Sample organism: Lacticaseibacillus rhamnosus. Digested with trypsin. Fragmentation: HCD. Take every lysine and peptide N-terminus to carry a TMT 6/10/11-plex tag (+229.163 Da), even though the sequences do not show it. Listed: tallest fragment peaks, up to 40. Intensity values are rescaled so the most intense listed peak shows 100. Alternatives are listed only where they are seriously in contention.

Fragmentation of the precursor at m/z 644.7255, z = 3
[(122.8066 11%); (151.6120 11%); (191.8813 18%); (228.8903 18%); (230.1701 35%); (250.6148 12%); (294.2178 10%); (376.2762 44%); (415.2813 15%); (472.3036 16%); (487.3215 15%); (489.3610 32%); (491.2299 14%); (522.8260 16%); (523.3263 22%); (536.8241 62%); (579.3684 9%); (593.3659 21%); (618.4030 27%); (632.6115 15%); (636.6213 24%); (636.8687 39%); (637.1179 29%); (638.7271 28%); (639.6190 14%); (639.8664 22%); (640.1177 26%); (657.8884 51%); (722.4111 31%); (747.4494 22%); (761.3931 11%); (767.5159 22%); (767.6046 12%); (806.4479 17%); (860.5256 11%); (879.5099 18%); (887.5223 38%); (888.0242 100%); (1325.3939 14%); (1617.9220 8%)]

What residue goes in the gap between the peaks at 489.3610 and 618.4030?
Subtraction gives 129.0420, which matches the residue mass of glutamate (E) (129.0426).

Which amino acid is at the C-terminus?
Lysine [K].

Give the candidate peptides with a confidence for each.
#1 KLENELEELK [near certain, 99%]

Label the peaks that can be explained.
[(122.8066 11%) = unknown; (151.6120 11%) = unknown; (191.8813 18%) = unknown; (228.8903 18%) = unknown; (230.1701 35%) = cleaved tag; (250.6148 12%) = unknown; (294.2178 10%) = b1^2+; (376.2762 44%) = y1; (415.2813 15%) = b3^2+; (472.3036 16%) = b4^2+; (487.3215 15%) = unknown; (489.3610 32%) = y2; (491.2299 14%) = unknown; (522.8260 16%) = unknown; (523.3263 22%) = unknown; (536.8241 62%) = b5^2+; (579.3684 9%) = unknown; (593.3659 21%) = b6^2+; (618.4030 27%) = y3; (632.6115 15%) = unknown; (636.6213 24%) = unknown; (636.8687 39%) = unknown; (637.1179 29%) = unknown; (638.7271 28%) = prec-18^3+; (639.6190 14%) = unknown; (639.8664 22%) = unknown; (640.1177 26%) = unknown; (657.8884 51%) = b7^2+; (722.4111 31%) = b8^2+; (747.4494 22%) = y4; (761.3931 11%) = unknown; (767.5159 22%) = unknown; (767.6046 12%) = unknown; (806.4479 17%) = unknown; (860.5256 11%) = y5; (879.5099 18%) = unknown; (887.5223 38%) = unknown; (888.0242 100%) = unknown; (1325.3939 14%) = unknown; (1617.9220 8%) = unknown]

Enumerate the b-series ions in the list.
b1, b3, b4, b5, b6, b7 and b8.

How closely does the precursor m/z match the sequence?
The error is -0.1 ppm relative to the theoretical m/z of 644.7255.